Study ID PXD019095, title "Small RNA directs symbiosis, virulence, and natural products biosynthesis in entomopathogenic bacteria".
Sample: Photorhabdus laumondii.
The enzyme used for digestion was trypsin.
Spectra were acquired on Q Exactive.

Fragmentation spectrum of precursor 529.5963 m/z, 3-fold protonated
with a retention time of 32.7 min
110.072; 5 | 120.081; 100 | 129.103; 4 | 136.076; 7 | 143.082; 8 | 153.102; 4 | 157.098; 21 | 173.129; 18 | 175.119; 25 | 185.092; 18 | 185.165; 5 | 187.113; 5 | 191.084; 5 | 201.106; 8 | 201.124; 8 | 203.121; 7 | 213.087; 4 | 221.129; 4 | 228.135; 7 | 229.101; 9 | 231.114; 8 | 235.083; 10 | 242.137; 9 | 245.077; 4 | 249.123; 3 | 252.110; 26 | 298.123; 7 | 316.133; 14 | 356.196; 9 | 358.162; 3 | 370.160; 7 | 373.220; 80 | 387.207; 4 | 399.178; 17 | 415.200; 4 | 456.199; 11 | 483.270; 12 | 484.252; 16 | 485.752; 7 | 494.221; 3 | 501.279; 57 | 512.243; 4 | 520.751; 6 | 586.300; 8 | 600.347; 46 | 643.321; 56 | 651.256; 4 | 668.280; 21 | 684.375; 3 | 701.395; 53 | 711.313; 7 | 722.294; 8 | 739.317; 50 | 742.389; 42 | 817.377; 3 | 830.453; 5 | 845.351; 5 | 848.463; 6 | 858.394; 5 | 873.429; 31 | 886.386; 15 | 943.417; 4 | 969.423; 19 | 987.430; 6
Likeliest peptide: NHFGPDAFTVQPTR
Est. probability: 99%
Elemental formula: C71H103N21O21
Calculated monoisotopic mass: 1585.7637 Da
Mass error: +2.1 ppm
Bond coverage: 10 of 13
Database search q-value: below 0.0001
Source protein: NADH-quinone oxidoreductase subunit C/D (nuoC, Q7N2I9)
Residues: 31-44
Peak labels:
* 120.081 = immonium F
* 373.220 = y_3
* 501.279 = y_4
* 701.395 = y_6
* 739.317 = b_7
* 600.347 = y_5
* 252.110 = b_2
* 175.119 = y_1
* 668.280 = b_6
* 969.423 = b_9-H2O
* 173.129 = internal TV-CO
* 399.178 = b_3
* 484.252 = y_4-NH3
* 886.386 = b_8
* 483.270 = y_4-H2O
* 456.199 = b_4
* 235.083 = b_2-NH3
* 356.196 = y_3-NH3
* 242.137 = y_4-H2O^2
* 231.114 = internal FT-H2O
* 722.294 = b_7-NH3
* 201.124 = internal TV
* 370.160 = b_7^2
* 228.135 = internal VQ
* 711.313 = a_7
* 848.463 = y_7
* 987.430 = b_9
* 110.072 = immonium H
* 187.113 = y_3^2
* 191.084 = b_3-H2O^2
* 858.394 = a_8
* 830.453 = y_7-H2O
* 651.256 = b_6-NH3
* 213.087 = internal PD
* 221.129 = internal FT-CO
* 249.123 = internal FT
* 684.375 = y_6-NH3
* 494.221 = b_9^2
Another precursor seems to contribute: SPMVGTFYR/2 at m/z 529.26, with b_2 185.092, b_3 316.133, b_4 415.200, y_4 586.300, y_5 643.321, y_6 742.389, y_7 873.429